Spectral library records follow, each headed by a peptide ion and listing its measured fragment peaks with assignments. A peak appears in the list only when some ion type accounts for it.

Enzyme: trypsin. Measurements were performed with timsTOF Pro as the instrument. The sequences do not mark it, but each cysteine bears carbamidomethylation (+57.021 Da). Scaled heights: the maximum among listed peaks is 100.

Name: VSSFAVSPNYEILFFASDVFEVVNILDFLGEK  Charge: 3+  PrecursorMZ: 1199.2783
{1048.564, 100} y9,
{591.310, 84} b6,
{708.356, 78} y6,
{1407.710, 75} b13,
{1147.634, 61} y10,
{1554.786, 58} b14,
{821.440, 51} y7,
{2074.007, 45} b19,
{678.349, 44} b7,
{593.326, 38} y5,
{2221.073, 38} b20,
{660.329, 37} b7-H2O,
{1701.847, 36} b15,
{492.244, 31} b5,
{333.176, 21} y3,
{474.234, 17} b5-H2O,
{1375.742, 17} y12,
{1052.511, 17} b10,
{752.904, 14} y13-H2O++,
{1522.831, 14} y13,
{376.185, 13} int(VFE),
{563.320, 13} a6,
{276.152, 12} y2,
{3005.491, 12} y26,
{1505.793, 11} y13-NH3,
{446.259, 11} y4,
{1294.624, 10} b12,
{573.296, 10} b6-H2O,
{405.209, 10} int(SFAV),
{753.389, 9} y13-NH3++
Est. probability: 0.99

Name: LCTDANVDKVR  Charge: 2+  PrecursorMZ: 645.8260
{1017.530, 100} y9,
{1290.644, 95} precursor,
{1177.554, 75} y10,
{916.480, 40} y8,
{730.418, 37} y6,
{801.456, 34} y7,
{517.307, 32} y4,
{402.281, 17} y3,
{580.774, 14} y10-NH3++,
{616.373, 14} y5,
{500.265, 12} y9-H2O++,
{509.265, 11} y9++,
{490.198, 9} b4,
{1000.505, 9} y9-NH3,
{899.454, 7} y8-NH3,
{713.393, 7} y6-NH3,
{999.525, 7} y9-H2O,
{448.148, 6} int(CTDA),
{580.284, 6} y10-H2O++,
{375.173, 5} b3,
{636.818, 5} precursor-H2O++,
{458.742, 4} y8++,
{558.767, 4} b10++,
{246.125, 4} a2,
{365.709, 4} y6++
Est. probability: 0.99